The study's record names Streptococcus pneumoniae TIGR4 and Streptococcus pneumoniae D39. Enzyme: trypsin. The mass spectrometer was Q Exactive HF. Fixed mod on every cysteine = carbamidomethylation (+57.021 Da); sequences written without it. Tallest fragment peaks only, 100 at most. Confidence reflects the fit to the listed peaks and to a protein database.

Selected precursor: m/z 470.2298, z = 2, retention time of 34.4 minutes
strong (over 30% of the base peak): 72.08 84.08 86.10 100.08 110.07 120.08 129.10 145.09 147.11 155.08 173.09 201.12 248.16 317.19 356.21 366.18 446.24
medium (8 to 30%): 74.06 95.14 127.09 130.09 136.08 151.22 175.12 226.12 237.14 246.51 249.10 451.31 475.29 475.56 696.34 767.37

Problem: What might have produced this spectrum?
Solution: ATASYEAAR
Match confidence: 0.99

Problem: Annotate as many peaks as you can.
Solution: 175.12 = y1 | 317.19 = y3 | 446.24 = y4 | 696.34 = y6 | 767.37 = y7 | 173.09 = b2 | 155.08 = b2-18 | 226.12 = b3-18 | 74.06 = immonium T | 136.08 = immonium Y

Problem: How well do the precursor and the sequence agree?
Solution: Error in ppm: -0.8 (calculated m/z 470.2302).

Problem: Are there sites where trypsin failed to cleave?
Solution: Count: 0.